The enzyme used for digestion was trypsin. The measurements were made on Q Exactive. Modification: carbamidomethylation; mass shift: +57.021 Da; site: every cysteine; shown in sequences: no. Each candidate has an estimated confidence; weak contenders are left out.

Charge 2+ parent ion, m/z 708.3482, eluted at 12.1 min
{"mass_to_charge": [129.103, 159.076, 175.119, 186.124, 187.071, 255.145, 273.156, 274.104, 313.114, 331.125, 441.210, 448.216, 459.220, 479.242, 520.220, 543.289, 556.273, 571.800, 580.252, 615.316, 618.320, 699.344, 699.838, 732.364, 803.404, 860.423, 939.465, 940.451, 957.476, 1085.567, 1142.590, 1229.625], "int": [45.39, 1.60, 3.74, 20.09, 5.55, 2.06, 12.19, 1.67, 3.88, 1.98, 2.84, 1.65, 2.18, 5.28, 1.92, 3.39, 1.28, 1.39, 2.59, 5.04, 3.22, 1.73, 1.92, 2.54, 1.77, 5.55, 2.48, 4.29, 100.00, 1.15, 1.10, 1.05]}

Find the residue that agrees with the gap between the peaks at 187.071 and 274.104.
Gap 87.033: serine (S), residue mass 87.032.

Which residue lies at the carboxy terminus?
Arginine [R].

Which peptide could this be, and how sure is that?
GESGKPGANGLSGER
ID confidence: very strong
Also possible: none close

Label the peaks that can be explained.
175.119 (y1+ +R), 448.216 (y4+ +SGE), 618.320 (y6+ +GL), 732.364 (y7+ +N), 803.404 (y8+ +A), 860.423 (y9+ +G), 957.476 (y10+ +P), 479.242 (y10++), 1085.567 (y11+ +K), 543.289 (y11++), 1142.590 (y12+ +G), 571.800 (y12++), 1229.625 (y13+ +S), 615.316 (y13++), 187.071 (b2+ +GE), 274.104 (b3+ +S), 331.125 (b4+ +G), 459.220 (b5+ +K), 556.273 (b6+ +P), 939.465 (y10-H2O+), 940.451 (y10-NH3+), 313.114 (b4-H2O+), 441.210 (b5-H2O+), 159.076 (a2+), 699.344 (parent-H2O++), 699.838 (parent-NH3++), 186.124 (GK internal), 255.145 (SGK-H2O internal), 273.156 (SGK internal)

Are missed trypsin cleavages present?
Zero missed sites.

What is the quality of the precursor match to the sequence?
The m/z calculates to 708.3473, so the error is +1.3 ppm.

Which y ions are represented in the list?
y1, y4, y6, y7, y8, y9, y10, y11, y12 and y13.